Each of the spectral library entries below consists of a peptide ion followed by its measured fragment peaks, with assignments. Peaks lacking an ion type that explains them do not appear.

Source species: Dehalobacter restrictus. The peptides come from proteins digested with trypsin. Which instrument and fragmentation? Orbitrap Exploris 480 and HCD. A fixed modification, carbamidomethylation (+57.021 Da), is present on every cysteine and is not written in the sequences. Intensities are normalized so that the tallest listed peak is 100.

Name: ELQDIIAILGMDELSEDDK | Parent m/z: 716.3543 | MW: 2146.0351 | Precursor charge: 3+
Ion at 129.102, int. 29 <y1-H2O> / Ion at 143.118, int. 41 <LG-CO internal> / Ion at 147.113, int. 30 <y1> / Ion at 171.113, int. 22 <LG internal> / Ion at 201.124, int. 19 <LS internal> / Ion at 215.139, int. 31 <a2> / Ion at 229.119, int. 18 <DI internal> / Ion at 242.150, int. 20 <LQ internal> / Ion at 243.134, int. 18 <b2> / Ion at 245.077, int. 24 <DE internal>
Ion at 262.141, int. 29 <y2> / Ion at 353.182, int. 20 <b3-H2O> / Ion at 357.176, int. 22 <LQD internal> / Ion at 377.168, int. 22 <y3> / Ion at 468.208, int. 24 <b4-H2O> / Ion at 486.219, int. 25 <b4> / Ion at 506.210, int. 22 <y4> / Ion at 581.291, int. 32 <b5-H2O> / Ion at 593.241, int. 74 <y5> / Ion at 599.301, int. 31 <b5>
Ion at 694.377, int. 21 <b6-H2O> / Ion at 706.324, int. 34 <y6> / Ion at 712.390, int. 26 <b6> / Ion at 783.425, int. 58 <b7> / Ion at 835.365, int. 27 <y7> / Ion at 950.396, int. 50 <y8> / Ion at 1081.431, int. 24 <y9> / Ion at 1138.457, int. 100 <y10> / Ion at 1251.540, int. 31 <y11>
//
ID confidence: 99%

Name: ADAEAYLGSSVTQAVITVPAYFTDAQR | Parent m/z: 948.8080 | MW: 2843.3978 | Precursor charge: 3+
Ion at 136.076, int. 3 <Imm-Y> / Ion at 141.102, int. 3 <PA-CO internal> / Ion at 169.097, int. 4 <PA internal> / Ion at 175.119, int. 3 <y1> / Ion at 187.071, int. 2 <b2> / Ion at 197.128, int. 3 <VP internal> / Ion at 201.087, int. 3 <AE internal> / Ion at 230.114, int. 3 <a3> / Ion at 258.109, int. 4 <b3> / Ion at 272.125, int. 4 <AEA internal>
Ion at 332.160, int. 3 <PAY internal> / Ion at 369.140, int. 3 <b4-H2O> / Ion at 374.215, int. 9 <y3> / Ion at 387.151, int. 8 <b4> / Ion at 400.219, int. 2 <VTQA internal> / Ion at 458.188, int. 8 <b5> / Ion at 534.759, int. 8 <y9++> / Ion at 590.289, int. 3 <y5> / Ion at 593.256, int. 2 <a6> / Ion at 621.251, int. 11 <b6>
Ion at 734.335, int. 9 <b7> / Ion at 737.357, int. 6 <y6> / Ion at 900.420, int. 7 <y7> / Ion at 971.457, int. 4 <y8> / Ion at 1046.477, int. 3 <b11-H2O> / Ion at 1051.488, int. 3 <y9-NH3> / Ion at 1068.509, int. 100 <y9> / Ion at 1167.578, int. 6 <y10> / Ion at 1268.626, int. 12 <y11> / Ion at 1364.631, int. 5 <b14>
Ion at 1381.711, int. 8 <y12>
//
ID confidence: 99%

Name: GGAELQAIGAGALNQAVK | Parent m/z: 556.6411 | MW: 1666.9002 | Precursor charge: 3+
Ion at 129.066, int. 28 <GA internal> / Ion at 129.102, int. 15 <y1-H2O> / Ion at 130.086, int. 26 <y1-NH3> / Ion at 147.113, int. 35 <y1> / Ion at 186.087, int. 35 <b3> / Ion at 200.103, int. 15 <QA internal> / Ion at 201.087, int. 22 <AE internal> / Ion at 242.150, int. 24 <LQ internal> / Ion at 243.109, int. 15 <NQ internal> / Ion at 246.181, int. 11 <y2>
Ion at 257.125, int. 14 <GAGA internal> / Ion at 297.120, int. 12 <b4-H2O> / Ion at 299.171, int. 12 <ALN internal> / Ion at 313.187, int. 17 <LQA internal> / Ion at 314.143, int. 19 <NQA internal> / Ion at 315.130, int. 22 <b4> / Ion at 317.219, int. 16 <y3> / Ion at 427.231, int. 13 <ALNQ internal> / Ion at 428.214, int. 19 <b5> / Ion at 445.277, int. 15 <y4>
Ion at 538.261, int. 14 <b6-H2O> / Ion at 559.320, int. 67 <y5> / Ion at 609.299, int. 12 <b7-H2O> / Ion at 627.309, int. 47 <b7> / Ion at 672.404, int. 68 <y6> / Ion at 743.441, int. 25 <y7> / Ion at 797.412, int. 12 <b9> / Ion at 800.461, int. 90 <y8> / Ion at 871.499, int. 17 <y9> / Ion at 928.520, int. 100 <y10>
//
ID confidence: 99%